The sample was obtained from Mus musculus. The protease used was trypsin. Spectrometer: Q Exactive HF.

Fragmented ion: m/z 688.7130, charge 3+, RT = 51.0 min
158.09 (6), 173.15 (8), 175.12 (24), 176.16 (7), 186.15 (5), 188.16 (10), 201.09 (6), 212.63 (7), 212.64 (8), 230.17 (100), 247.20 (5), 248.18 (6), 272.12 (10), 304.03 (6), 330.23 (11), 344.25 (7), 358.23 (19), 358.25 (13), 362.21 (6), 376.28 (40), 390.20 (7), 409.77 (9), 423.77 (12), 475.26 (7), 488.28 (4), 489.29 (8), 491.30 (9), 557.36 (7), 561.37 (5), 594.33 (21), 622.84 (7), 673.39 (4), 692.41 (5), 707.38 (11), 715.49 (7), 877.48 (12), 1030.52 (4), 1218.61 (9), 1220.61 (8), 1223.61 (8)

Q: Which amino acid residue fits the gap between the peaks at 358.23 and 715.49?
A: Taking the difference yields 357.26, in agreement with lysine (K) with a TMT 6/10/11-plex tag, residue mass 357.26.

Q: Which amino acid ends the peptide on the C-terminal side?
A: Lysine (K).

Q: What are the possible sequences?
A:
1. (+229.16)-QK(+229.16)MPEDGLSEDK(+229.16), probability 0.99

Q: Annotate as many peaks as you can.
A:
tag ion 230.17
y1 376.28
b6^2 594.33
b1 358.23
b2^2 358.25
b3^2 423.77
y6 877.48
y4 707.38
a1 330.23
y2 491.30
y9 1218.61
b2 715.49
b7^2 622.84

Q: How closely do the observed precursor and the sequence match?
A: The mass error is -0.3 ppm, as the calculated m/z is 688.7132.